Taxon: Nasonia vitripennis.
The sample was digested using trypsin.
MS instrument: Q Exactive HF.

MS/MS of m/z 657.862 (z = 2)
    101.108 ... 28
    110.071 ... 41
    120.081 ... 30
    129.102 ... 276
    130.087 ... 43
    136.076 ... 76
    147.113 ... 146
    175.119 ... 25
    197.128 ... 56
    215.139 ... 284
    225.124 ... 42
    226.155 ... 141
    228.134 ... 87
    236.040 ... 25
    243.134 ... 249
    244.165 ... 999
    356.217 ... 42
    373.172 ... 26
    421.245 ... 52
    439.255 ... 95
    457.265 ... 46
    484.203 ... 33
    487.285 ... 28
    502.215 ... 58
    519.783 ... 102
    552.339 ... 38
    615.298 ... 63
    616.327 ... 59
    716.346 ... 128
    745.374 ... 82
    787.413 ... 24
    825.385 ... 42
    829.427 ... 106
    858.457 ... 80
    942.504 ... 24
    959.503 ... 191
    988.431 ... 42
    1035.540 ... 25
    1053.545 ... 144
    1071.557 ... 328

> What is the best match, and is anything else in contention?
{"ELLTLEEKDPK": "almost certain"}

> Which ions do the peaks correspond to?
K immonium = 101.11, y1-H2O = 129.10, y1-NH3 = 130.09, y1 = 147.11, a2 = 215.14, b2-H2O = 225.12, y2-H2O = 226.16, b2 = 243.13, y2 = 244.17, b3 = 356.22, int(EKD) = 373.17, b4-H2O = 439.26, b4 = 457.27, y4 = 487.29, int(EEKD) = 502.22, b5-H2O = 552.34, y5 = 616.33, y6 = 745.37, y7 = 858.46, y8 = 959.50, b9-H2O = 1053.55, b9 = 1071.56

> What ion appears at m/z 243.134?
mz=243.134; ion=b2; description=the first 2 residues (EL), charge 1+